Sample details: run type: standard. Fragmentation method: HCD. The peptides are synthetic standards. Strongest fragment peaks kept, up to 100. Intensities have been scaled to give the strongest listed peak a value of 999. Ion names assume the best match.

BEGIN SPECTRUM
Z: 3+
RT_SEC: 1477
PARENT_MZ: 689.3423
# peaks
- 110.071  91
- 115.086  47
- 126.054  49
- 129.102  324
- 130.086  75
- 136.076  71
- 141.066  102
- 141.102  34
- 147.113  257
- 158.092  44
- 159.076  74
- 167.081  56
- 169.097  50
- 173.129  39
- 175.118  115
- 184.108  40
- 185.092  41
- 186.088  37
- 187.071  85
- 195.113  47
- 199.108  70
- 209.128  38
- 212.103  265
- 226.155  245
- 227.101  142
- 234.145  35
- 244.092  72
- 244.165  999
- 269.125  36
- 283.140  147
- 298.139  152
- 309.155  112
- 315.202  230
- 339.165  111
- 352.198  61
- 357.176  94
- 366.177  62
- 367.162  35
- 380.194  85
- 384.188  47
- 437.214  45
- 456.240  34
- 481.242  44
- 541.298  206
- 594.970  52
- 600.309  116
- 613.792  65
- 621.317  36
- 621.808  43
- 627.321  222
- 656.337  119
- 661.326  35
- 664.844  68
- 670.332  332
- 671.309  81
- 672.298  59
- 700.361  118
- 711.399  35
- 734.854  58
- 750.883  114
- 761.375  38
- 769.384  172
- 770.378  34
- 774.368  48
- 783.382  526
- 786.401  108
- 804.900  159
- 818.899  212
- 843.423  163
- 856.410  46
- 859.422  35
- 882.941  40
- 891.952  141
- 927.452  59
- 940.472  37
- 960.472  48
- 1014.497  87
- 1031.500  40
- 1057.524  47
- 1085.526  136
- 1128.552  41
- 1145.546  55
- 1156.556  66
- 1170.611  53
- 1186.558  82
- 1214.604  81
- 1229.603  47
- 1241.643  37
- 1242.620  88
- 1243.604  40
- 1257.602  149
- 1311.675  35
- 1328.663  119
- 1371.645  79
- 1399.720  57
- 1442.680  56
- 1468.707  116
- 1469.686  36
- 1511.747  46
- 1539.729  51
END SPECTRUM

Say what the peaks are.
147.11 [y(1) +K] | 244.17 [y(2) +P] | 315.20 [y(3) +A] | 541.30 [y(5) +PE] | 711.40 [y(7) +GL] | 1170.61 [y(11)] | 1241.64 [y(12) +A] | 1328.66 [y(13) +S] | 664.84 [y(13)^2] | 1399.72 [y(14) +A] | 700.36 [y(14)^2] | 750.88 [y(15)^2 +T] | 786.40 [y(16)^2 +A] | 843.42 [y(17)^2 +N] | 891.95 [y(18)^2 +P] | 594.97 [y(18)^3] | 940.47 [y(19)^2 +P] | 627.32 [y(19)^3] | 187.07 [b(2) +AD] | 613.79 [b(13)^2] | 129.10 [y(1)-18] | 130.09 [y(1)-17] | 226.16 [y(2)-18] | 656.34 [y(13)-17^2] | 882.94 [y(18)-18^2] | 159.08 [a(2)] | 283.14 [internal PNA] | 298.14 [internal PEA] | 309.16 [internal PPN] | 380.19 [internal PPNA] | 384.19 [internal PNAT] | 481.24 [internal PPNAT]

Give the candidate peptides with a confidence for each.
ADPPNATASASSREGLPEAPK [very strong, 99%]